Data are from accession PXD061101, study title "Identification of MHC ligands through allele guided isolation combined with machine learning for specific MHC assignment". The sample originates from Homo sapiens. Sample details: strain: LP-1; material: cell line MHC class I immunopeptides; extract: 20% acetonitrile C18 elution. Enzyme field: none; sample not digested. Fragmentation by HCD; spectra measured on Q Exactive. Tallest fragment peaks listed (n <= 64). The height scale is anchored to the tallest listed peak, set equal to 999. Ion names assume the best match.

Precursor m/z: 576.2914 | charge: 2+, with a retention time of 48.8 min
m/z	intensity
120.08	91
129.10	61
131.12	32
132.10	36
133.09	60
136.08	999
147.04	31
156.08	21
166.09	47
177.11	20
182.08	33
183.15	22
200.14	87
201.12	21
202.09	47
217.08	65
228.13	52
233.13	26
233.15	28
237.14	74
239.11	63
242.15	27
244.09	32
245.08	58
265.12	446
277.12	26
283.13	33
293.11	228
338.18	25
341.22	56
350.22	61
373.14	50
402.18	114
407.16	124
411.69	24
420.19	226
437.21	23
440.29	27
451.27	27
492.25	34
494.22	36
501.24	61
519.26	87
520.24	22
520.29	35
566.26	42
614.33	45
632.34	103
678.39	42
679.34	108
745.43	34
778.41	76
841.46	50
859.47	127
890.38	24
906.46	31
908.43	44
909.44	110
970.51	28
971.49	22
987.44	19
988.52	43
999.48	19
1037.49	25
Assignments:
imm Y 136.08
y(1) 182.08
int NI-CO 200.14
int NI 228.13
int VH 237.14
int HT 239.11
int EN 244.09
a(2) 265.12
y(2) 283.13
b(2) 293.11
int VHT 338.18
int NII 341.22
int IVH 350.22
y(3)-H2O 402.18
b(3) 407.16
y(3) 420.19
int NIIV 440.29
int IVHT 451.27
a(4) 492.25
y(4)-H2O 501.24
y(4) 519.26
b(4) 520.24
y(5)-H2O 614.33
y(5) 632.34
y(7)-H2O 841.46
y(7) 859.47
b(8) 970.51
y(8)-NH3 971.49
y(8) 988.52
Match: YENIIVHTY
Conf.: 99%
Formula: C54H78N12O16
Theoretical neutral mass: 1150.5659 Da
Bonds covered: 8 of 8
Source protein: EF-hand calcium-binding domain-containing protein 7 (EFCAB7, A8K855)
Location: 548-556
Measured neutral mass: 1150.568 Da